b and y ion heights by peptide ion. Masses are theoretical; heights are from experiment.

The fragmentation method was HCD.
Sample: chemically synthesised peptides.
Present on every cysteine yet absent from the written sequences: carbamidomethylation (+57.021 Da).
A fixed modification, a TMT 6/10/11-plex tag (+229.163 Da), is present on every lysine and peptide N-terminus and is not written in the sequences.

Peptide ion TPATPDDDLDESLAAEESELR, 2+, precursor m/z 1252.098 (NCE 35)
175.119	22	y1
288.203	26	y2
331.218	100	b1
417.246	2	y3
499.308	28	b3
504.278	18	y4
600.355	43	b4
633.320	16	y5
762.363	6	y6
812.435	11	b6
833.400	13	y7
904.437	12	y8
927.462	10	b7
1017.521	6	y9
1042.489	12	b8
1104.553	17	y10
1155.573	2	b9
1233.596	32	y11
1270.600	7	b10
1348.623	7	y12
1399.643	2	b11
1461.707	18	y13
1486.675	2	b12
1576.734	13	y14
1691.761	11	y15
1806.788	2	y16
1903.840	11	y17

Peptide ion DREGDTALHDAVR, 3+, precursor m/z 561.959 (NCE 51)
175.119	100	y1
251.153	24	b2++
274.187	8	y2
299.159	8	y5++
315.674	4	b3++
345.224	57	y3
401.698	63	b5++
452.222	22	b6++
460.251	31	y4
487.741	27	b7++
501.298	2	b2
544.283	14	b8++
597.310	14	y5
670.339	14	y12++
687.362	6	b4
710.394	4	y6
781.432	4	y7
802.389	22	b5
882.479	2	y8
903.437	12	b6
974.474	10	b7

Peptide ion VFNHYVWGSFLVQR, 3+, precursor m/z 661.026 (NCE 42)
175.119	16	y1
303.178	4	y2
329.239	13	b1
364.208	37	b4++
402.246	4	y3
445.740	6	b5++
476.307	18	b2
495.274	2	b6++
515.330	3	y4
590.350	100	b3
616.824	2	b8++
662.398	4	y5
727.409	23	b4
749.430	4	y6
806.452	16	y7
890.472	2	b5
992.531	21	y8
1091.600	9	y9
1254.663	2	y10

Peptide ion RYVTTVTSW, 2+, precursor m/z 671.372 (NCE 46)
205.097	100	y1
292.129	42	y2
375.229	13	b4++
386.271	50	b1
425.753	31	b5++
475.287	7	b6++
549.335	15	b2
648.403	11	b3
749.451	20	b4
850.498	36	b5
949.567	7	b6